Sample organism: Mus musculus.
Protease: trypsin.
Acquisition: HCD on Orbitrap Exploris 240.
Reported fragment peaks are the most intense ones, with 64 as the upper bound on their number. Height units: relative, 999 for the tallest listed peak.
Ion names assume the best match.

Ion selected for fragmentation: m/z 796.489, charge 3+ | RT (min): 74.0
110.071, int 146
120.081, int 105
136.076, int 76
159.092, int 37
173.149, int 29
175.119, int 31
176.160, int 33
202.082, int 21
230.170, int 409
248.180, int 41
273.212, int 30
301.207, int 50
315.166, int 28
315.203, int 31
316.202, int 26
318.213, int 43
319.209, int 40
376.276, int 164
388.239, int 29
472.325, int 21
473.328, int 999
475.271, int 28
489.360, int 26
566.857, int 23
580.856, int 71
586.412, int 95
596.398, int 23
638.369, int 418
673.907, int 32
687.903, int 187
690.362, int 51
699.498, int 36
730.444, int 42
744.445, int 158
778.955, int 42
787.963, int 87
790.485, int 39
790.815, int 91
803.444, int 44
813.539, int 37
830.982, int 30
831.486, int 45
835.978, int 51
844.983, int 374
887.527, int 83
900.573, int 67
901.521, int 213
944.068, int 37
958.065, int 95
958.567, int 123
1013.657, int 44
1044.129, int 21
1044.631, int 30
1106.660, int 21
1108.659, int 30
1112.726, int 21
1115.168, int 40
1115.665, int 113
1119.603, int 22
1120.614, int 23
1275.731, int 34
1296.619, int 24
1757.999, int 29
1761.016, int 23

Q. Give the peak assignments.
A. 376.276 = y1; 473.328 = y2; 586.412 = y3; 699.498 = y4; 813.539 = y5; 900.573 = y6; 1013.657 = y7; 1112.726 = y8; 1044.129 = y15^2+; 301.207 = b1; 388.239 = b2; 475.271 = b3; 690.362 = b5; 803.444 = b6; 580.856 = b7^2+; 1275.731 = b8; 638.369 = b8^2+; 687.903 = b9^2+; 744.445 = b10^2+; 787.963 = b11^2+; 844.983 = b12^2+; 901.521 = b13^2+; 958.065 = b14^2+; 778.955 = b11-H2O^2+; 835.978 = b12-H2O^2+; 273.212 = a1; 790.485 = prec-H2O^3+; 790.815 = prec-NH3^3+; 202.082 = int(SN); 315.166 = int(LSN); 230.170 = tag ion; 958.567 = b14^2+ isotope; 1044.631 = y15^2+ isotope

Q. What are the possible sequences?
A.
  (tmt)-ASSTNLK(tmt)DVLSNLIPK(tmt), probability 99%

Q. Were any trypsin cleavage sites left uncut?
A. 1 skipped, after K7.